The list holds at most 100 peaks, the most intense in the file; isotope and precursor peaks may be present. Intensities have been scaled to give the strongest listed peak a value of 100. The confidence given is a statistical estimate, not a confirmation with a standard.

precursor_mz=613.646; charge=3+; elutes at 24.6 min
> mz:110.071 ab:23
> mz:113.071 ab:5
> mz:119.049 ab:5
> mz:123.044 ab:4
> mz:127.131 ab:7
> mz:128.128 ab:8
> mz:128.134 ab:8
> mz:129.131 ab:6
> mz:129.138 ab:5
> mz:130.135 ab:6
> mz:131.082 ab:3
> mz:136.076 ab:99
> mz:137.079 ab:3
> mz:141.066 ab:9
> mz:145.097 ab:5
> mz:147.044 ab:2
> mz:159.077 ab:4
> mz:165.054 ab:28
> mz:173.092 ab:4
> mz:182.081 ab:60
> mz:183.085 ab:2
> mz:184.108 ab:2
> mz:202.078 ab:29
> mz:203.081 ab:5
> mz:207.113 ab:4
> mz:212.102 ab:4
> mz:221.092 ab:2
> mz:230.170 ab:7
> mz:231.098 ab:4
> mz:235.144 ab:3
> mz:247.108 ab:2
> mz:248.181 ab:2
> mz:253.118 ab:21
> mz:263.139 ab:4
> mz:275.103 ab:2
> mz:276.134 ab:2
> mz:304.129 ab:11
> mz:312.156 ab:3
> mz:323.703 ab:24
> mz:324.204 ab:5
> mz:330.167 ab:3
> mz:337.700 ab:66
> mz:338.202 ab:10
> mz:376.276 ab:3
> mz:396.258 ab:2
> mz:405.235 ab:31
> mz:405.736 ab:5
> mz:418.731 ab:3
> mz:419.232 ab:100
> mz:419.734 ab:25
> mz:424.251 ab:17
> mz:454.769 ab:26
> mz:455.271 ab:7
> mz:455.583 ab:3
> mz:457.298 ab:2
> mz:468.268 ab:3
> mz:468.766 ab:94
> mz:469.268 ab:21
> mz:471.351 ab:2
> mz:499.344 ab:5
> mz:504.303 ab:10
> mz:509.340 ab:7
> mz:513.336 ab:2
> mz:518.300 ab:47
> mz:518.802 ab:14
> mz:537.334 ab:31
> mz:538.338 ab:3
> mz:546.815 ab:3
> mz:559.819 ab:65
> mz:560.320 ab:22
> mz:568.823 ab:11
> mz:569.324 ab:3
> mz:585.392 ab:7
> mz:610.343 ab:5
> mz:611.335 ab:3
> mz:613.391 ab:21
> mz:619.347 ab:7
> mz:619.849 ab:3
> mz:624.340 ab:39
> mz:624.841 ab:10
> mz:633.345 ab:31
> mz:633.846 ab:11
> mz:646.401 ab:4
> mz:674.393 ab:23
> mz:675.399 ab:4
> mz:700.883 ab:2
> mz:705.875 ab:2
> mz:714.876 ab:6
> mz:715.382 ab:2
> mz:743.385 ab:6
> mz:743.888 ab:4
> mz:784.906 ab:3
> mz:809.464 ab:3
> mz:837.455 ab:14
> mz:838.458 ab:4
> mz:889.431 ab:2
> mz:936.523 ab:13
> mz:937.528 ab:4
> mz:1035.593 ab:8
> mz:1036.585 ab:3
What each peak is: y1 = 182.08, y2 = 253.12, b2 = 424.25, b3 = 537.33, b4 = 674.39, b4++ = 337.70, b5 = 837.46, b5++ = 419.23, b6 = 936.52, b6++ = 468.77, b7 = 1035.59, b7++ = 518.30, b8++ = 568.82, b9++ = 633.35, b10++ = 714.88, b11++ = 743.39, b8-H2O++ = 559.82, b9-H2O++ = 624.34, b10-H2O++ = 705.88, b12-H2O++ = 784.91, a2 = 396.26, a3 = 509.34, a4 = 646.40, a5 = 809.46, internal GT-CO = 131.08, internal GT-H2O = 141.07, internal TA-CO = 145.10, internal GT = 159.08, internal TA = 173.09, internal YG = 221.09, internal TE = 231.10, internal YV-CO = 235.14, internal YV = 263.14, internal VTE-H2O = 312.16, internal VTE = 330.17, imm(H) = 110.07, imm(Y) = 136.08, whole tag = 230.17, tag reporter = 127.13, tag reporter = 128.13, tag reporter = 128.13, tag reporter = 129.13, tag reporter = 129.14, tag reporter = 130.14, imm(Y) isotope = 137.08, y1 isotope = 183.09, b4++ isotope = 338.20, b5++ isotope = 419.73, b6++ isotope = 469.27, b7++ isotope = 518.80, b3 isotope = 538.34, b8-H2O++ isotope = 560.32, b8++ isotope = 569.32, b9-H2O++ isotope = 624.84, b9++ isotope = 633.85, b4 isotope = 675.40, b10++ isotope = 715.38, b11++ isotope = 743.89, b5 isotope = 838.46, b6 isotope = 937.53
Call: (tmt)-GHIHYVVTEYGTAY (99%)
Chemical formula: C83[13C]4H124N19[15N]O24; Matched intensity: 78%; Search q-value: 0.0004; Peptide ends: one end was not made by the enzyme

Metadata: Sample: Chryseobacterium sp. P567. Sample details: strain: WX1; material: cells; time: 24 h; medium: doxycycline degradation medium. Cleavage enzyme: trypsin. MS2 spectra: HCD, acquired on Orbitrap Exploris 480.